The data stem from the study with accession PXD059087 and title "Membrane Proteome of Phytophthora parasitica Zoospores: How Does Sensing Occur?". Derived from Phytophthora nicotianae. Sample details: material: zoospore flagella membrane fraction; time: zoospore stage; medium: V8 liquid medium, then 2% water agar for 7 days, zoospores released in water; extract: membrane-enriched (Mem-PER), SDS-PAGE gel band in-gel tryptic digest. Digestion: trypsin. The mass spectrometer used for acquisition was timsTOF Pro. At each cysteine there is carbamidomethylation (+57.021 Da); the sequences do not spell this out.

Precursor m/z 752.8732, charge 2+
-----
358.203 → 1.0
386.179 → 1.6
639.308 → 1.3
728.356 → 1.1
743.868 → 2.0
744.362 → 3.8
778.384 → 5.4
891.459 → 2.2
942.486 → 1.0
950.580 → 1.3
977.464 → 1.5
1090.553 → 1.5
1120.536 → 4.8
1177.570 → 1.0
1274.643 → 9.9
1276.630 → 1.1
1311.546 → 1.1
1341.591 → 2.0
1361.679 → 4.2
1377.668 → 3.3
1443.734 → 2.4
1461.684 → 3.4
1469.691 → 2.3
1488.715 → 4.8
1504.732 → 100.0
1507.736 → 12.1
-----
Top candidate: (+42.01)-TSPSICHYGTLAR (fairly high, 90%)
Elemental formula: C64H101N19O21S; Intensity explained: 70%; Bonds covered: 5 of 12; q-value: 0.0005; Residues the ladder does not order: C6-R13
Peak identities:
| m/z | ion |
|---|---|
| 743.87 | precursor-H2O++ |
| 744.36 | precursor-NH3++ |
| 977.46 | y(8) |
| 1090.55 | y(9) |
| 1177.57 | y(10) |
| 1274.64 | y(11) |
| 1361.68 | y(12) |
| 1504.73 | precursor |